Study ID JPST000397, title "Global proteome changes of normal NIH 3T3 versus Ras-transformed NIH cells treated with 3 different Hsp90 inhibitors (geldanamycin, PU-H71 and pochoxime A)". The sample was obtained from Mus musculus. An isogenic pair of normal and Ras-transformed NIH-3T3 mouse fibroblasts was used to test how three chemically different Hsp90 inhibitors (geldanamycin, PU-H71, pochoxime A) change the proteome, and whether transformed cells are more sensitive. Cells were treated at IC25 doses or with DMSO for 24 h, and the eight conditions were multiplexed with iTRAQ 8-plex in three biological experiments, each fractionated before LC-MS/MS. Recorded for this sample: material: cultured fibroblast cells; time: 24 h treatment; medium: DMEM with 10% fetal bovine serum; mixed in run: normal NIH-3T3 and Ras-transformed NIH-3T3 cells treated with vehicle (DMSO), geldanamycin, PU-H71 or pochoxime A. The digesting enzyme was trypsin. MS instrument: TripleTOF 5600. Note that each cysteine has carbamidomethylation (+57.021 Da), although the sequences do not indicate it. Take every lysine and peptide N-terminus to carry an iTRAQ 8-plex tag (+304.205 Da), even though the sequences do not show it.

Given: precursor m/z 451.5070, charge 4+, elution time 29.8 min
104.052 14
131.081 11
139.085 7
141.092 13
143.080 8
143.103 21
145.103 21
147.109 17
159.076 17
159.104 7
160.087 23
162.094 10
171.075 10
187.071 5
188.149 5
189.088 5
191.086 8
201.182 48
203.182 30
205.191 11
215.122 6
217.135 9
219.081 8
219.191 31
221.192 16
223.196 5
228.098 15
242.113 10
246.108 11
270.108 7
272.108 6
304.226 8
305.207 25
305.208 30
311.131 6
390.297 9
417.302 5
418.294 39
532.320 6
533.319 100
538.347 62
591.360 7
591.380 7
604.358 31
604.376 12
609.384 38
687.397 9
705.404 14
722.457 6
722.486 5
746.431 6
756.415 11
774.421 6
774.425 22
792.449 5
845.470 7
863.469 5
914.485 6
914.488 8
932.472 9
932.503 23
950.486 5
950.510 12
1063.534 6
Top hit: IDATSASMLASK
Match probability: 0.99
Modified residues: only the fixed ones
Elemental formula: C63[13C]14H135N19[15N]2O25S
Precursor mass error: -4.4 ppm
Cleavages seen: 8 of 11
Neutral mass: 1801.999 Da
Residues the ladder does not order: S5-A6, M8-L9, S11-K12
Assigned peaks: 533.32 (b2), 538.35 (y2), 418.29 (b1), 609.38 (y3), 604.36 (b3), 932.50 (b7-H2O), 774.43 (b5-H2O), 159.08 (int. SA), 228.10 (int. SAS-H2O), 705.40 (b4), 104.05 (Imm-M), 950.51 (b7), 131.08 (int. SA-CO), 246.11 (int. SAS), 687.40 (b4-H2O), 390.30 (a1), 219.08 (int. SM), 191.09 (int. SM-CO), 845.47 (b6-H2O), 591.38 (y3-H2O), 1063.53 (b8-H2O), 187.07 (int. DA), 863.47 (b6)